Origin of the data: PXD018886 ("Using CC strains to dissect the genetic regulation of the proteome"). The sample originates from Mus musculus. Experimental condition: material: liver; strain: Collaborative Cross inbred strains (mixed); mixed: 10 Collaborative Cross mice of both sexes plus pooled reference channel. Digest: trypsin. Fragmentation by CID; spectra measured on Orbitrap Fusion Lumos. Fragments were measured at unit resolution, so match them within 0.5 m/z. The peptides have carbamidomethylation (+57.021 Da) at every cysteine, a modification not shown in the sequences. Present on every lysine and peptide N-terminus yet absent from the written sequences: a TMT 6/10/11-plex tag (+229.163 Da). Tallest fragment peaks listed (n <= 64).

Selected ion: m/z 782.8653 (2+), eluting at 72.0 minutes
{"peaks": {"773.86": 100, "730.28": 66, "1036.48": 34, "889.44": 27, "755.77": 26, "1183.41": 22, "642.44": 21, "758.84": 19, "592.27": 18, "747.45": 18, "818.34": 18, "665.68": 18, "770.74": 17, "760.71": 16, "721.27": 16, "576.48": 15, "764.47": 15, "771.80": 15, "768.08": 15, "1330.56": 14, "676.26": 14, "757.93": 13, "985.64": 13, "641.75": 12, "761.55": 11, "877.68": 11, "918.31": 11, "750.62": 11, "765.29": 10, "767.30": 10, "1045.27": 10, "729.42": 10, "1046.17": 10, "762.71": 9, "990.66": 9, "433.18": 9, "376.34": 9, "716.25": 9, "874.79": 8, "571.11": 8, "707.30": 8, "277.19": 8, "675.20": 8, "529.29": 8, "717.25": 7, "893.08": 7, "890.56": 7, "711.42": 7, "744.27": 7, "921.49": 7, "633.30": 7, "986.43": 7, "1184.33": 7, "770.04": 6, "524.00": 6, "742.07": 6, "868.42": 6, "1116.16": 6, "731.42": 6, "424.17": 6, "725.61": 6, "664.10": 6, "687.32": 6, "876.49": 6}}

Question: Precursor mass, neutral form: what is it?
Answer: By the relation M = (m/z − 1.00728) × 2, M is 1563.716 Da.

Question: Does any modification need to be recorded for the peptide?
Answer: Yes - oxidation on M9.

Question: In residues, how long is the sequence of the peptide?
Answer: Number of residues: 12.

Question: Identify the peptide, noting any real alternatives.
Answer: IADGTMAFM(+15.99)FES
ID confidence: firm
Could also be: none close

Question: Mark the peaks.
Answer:
529.29	b3
676.26	y5
687.32	b5
773.86	p-H2O²⁺
818.34	b6
889.44	b7
890.56	b7+i
1036.48	b8 or y9
1183.41	b9
1184.33	b9+i
1330.56	b10

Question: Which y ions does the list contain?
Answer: y5.

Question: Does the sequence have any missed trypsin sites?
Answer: Zero missed sites.

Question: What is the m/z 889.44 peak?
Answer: For m/z 889.44, the assignment is b7: the first 7 residues (IADGTMA), charge 1+.